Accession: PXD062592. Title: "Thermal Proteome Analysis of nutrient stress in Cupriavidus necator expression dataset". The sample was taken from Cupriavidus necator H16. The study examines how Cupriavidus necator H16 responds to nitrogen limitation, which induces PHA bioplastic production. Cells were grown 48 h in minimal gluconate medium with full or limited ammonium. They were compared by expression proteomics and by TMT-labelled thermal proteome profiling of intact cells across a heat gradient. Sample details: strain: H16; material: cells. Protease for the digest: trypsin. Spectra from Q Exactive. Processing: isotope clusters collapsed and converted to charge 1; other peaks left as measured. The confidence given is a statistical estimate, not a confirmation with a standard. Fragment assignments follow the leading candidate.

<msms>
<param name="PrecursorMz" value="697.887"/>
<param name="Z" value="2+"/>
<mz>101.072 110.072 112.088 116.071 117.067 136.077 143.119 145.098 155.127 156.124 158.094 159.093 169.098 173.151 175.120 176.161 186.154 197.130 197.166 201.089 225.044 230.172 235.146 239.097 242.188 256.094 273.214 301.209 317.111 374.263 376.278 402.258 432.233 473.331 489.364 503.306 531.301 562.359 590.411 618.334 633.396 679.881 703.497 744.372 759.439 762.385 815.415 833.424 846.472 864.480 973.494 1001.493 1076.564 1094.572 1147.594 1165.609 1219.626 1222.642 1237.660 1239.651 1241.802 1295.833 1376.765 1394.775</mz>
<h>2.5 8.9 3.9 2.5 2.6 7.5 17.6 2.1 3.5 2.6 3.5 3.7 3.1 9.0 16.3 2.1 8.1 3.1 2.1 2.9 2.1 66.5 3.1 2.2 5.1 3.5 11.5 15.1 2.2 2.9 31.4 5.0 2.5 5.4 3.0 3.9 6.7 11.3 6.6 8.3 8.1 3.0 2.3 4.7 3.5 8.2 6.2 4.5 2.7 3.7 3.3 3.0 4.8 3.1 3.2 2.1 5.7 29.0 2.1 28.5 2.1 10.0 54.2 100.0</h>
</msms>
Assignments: 1394.775 prec | 230.172 cleaved tag | 376.278 y1 | 301.209 b1 | 273.214 a1 | 562.359 y2 | 618.334 b4 | 531.301 b3 | 815.415 b6-18 | 402.258 b2 | 1076.564 y7-18 | 833.424 b6 | 503.306 a3 | 864.480 y5 | 159.093 immonium W | 759.439 y4-18 | 1094.572 y7 | 1001.493 b7-18 | 374.263 a2 | 846.472 y5-18 | 101.072 immonium Q
Candidate: [+229.1629]-ATESQSWK[+229.1629]
Chance of being right: 0.99
Calculated mass: 1393.7607 Da
Matched intensity: 50%
Cleavages seen: 6 of 7
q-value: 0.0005
Organism: Cupriavidus necator
Residues whose order the peaks leave open: Q5-S6